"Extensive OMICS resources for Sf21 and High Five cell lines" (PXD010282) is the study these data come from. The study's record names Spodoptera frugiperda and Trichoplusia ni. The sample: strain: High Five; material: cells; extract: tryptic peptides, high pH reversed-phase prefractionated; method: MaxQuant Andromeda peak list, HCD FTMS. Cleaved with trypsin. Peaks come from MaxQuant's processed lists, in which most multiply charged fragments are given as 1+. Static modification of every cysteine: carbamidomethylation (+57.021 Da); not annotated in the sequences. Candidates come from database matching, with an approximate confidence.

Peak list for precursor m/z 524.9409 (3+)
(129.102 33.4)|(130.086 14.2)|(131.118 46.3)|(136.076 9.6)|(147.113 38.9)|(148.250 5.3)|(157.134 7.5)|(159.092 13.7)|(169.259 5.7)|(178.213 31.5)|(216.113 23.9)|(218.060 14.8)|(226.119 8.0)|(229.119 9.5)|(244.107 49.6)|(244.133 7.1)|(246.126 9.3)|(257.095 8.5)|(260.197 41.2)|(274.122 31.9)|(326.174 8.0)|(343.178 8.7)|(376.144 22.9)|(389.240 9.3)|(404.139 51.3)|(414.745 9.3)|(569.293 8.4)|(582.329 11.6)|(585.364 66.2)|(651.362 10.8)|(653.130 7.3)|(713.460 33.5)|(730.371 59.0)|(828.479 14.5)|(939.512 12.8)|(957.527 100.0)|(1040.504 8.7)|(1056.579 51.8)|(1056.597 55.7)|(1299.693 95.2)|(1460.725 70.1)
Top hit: LCGWVEDKPVEIK (confident)
PTMs: only the fixed ones
Chemical formula: C71H113N17O21S
Calculated monoisotopic mass: 1571.8018 Da
Organism: Trichoplusia ni
Measured neutral mass: 1571.801 Da
Order not fixed by the main ion series: G3-W4, P9-V10
Peaks accounted for: 129.102 y(1)-H2O, 130.086 y(1)-NH3, 147.113 y(1), 159.092 W immonium, 216.113 internal-GW-CO, 218.060 internal-CG, 229.119 internal-VE, 244.107 internal-GW, 246.126 a(2), 260.197 y(2), 274.122 b(2), 326.174 internal-PVE, 343.178 internal-GWV, 389.240 y(3), 404.139 internal-CGW, 414.745 y(7)(2+), 585.364 y(5), 713.460 y(6), 730.371 y(12)(2+), 828.479 y(7), 939.512 y(8)-H2O, 957.527 y(8), 1056.597 y(9), 1299.693 y(11)